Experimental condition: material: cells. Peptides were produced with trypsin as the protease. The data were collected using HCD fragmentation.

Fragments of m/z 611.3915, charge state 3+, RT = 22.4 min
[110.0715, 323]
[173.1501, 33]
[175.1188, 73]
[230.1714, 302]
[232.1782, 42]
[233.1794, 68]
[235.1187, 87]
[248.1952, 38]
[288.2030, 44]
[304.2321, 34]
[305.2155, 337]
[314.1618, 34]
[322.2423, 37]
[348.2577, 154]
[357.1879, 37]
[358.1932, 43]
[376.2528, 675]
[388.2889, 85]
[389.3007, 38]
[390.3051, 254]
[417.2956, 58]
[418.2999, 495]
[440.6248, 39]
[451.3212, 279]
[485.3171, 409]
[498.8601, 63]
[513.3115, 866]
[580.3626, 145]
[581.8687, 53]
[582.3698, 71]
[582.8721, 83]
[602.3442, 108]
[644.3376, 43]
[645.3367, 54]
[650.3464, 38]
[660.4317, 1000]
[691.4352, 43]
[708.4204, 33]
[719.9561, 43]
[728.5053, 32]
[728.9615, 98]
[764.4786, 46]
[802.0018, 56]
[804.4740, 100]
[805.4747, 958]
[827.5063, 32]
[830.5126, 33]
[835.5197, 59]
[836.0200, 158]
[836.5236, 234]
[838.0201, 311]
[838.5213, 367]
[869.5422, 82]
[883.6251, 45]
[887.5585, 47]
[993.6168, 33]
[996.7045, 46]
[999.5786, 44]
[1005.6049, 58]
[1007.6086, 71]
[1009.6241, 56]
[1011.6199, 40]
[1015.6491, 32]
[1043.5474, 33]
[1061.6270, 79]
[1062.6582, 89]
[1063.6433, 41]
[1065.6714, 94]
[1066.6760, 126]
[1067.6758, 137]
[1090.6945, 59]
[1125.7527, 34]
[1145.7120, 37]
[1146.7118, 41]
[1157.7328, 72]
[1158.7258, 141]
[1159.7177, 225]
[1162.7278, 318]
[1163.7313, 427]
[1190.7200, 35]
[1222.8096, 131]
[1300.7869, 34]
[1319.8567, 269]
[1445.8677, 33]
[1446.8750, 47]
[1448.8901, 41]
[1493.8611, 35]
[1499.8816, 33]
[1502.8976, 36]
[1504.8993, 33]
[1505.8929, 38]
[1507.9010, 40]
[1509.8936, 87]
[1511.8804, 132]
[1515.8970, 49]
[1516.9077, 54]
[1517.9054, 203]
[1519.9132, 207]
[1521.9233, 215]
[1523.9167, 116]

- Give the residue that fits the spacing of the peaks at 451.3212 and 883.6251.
  Between the peaks lies a gap of 432.3039, matching lysine (K) with a TMTpro tag, for which the residue mass is 432.3021.

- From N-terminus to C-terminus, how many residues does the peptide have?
  Residue count: 8.

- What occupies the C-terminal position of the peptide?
  Lysine, i.e. K.

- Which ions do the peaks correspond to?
  y1 +K(tmtpro) = 451.3212 | y2 +K(tmtpro) = 883.6251 | y3 +L = 996.7045 | y3^2 = 498.8601 | y4 +E = 1125.7527 | y5 +P = 1222.8096 | y6 +P = 1319.8567 | y6^2 = 660.4317 | y6^3 = 440.6248 | y7^2 +H = 728.9615 | b1 +(tmtpro)-A = 376.2528 | b2 +H = 513.3115 | y7-H2O^2 = 719.9561 | a1 = 348.2577 | a2 = 485.3171 | a3 = 582.3698 | internal PPELK(tmtpro) = 869.5422 | Imm-H = 110.0715 | tag ion = 305.2155

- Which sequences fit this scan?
  (tmtpro)-AHPPELK(tmtpro)K(tmtpro)
Chance of being right: 0.99
Other possibilities: n/a